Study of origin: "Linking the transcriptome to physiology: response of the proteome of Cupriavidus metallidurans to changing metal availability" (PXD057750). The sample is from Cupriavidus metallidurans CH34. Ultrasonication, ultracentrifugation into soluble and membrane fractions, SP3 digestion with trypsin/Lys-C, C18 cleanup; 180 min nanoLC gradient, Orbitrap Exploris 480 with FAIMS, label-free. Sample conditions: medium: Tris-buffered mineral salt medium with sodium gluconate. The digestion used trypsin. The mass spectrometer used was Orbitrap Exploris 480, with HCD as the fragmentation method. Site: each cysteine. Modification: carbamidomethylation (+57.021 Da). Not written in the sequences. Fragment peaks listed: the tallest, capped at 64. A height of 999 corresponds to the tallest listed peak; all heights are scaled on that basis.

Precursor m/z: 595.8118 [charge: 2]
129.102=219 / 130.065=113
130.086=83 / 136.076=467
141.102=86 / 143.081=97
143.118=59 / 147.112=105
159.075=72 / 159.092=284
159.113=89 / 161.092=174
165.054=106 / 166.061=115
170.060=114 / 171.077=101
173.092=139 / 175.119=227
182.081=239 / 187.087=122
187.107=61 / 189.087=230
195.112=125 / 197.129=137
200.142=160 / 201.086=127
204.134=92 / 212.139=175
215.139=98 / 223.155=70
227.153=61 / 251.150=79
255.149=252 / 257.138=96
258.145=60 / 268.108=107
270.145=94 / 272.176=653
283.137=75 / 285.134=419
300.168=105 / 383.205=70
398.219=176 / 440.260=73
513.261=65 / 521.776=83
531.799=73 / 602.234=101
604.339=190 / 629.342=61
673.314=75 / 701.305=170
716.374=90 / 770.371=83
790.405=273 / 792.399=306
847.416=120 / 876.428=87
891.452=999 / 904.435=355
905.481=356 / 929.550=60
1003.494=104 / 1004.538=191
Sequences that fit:
#1 WITGEGSLTAR: 99%
Mods: none; Elemental formula: C52H83N15O17; Calculated mass: 1189.6091 Da; Mass error: -0.1 ppm; Explained intensity: 29%; Source protein: Probable chorismate pyruvate-lyase (ubiC, Q1LIU6); Protein's organism: Cupriavidus metallidurans
Fragment annotation:
129.102=219 "n/a" / 130.065=113 "n/a"
130.086=83 "n/a" / 136.076=467 "n/a"
141.102=86 "n/a" / 143.081=97 "n/a"
143.118=59 "n/a" / 147.112=105 "n/a"
159.075=72 "n/a" / 159.092=284 "immonium W"
159.113=89 "n/a" / 161.092=174 "n/a"
165.054=106 "n/a" / 166.061=115 "n/a"
170.060=114 "n/a" / 171.077=101 "n/a"
173.092=139 "n/a" / 175.119=227 "y1"
182.081=239 "n/a" / 187.087=122 "n/a"
187.107=61 "n/a" / 189.087=230 "n/a"
195.112=125 "n/a" / 197.129=137 "n/a"
200.142=160 "n/a" / 201.086=127 "n/a"
204.134=92 "n/a" / 212.139=175 "n/a"
215.139=98 "n/a" / 223.155=70 "n/a"
227.153=61 "n/a" / 251.150=79 "n/a"
255.149=252 "n/a" / 257.138=96 "n/a"
258.145=60 "int(GSL)" / 268.108=107 "n/a"
270.145=94 "n/a" / 272.176=653 "a2"
283.137=75 "n/a" / 285.134=419 "n/a"
300.168=105 "b2" / 383.205=70 "b3-H2O"
398.219=176 "n/a" / 440.260=73 "n/a"
513.261=65 "n/a" / 521.776=83 "n/a"
531.799=73 "n/a" / 602.234=101 "n/a"
604.339=190 "y6" / 629.342=61 "n/a"
673.314=75 "n/a" / 701.305=170 "n/a"
716.374=90 "n/a" / 770.371=83 "n/a"
790.405=273 "y8" / 792.399=306 "n/a"
847.416=120 "n/a" / 876.428=87 "n/a"
891.452=999 "y9" / 904.435=355 "n/a"
905.481=356 "n/a" / 929.550=60 "n/a"
1003.494=104 "n/a" / 1004.538=191 "y10"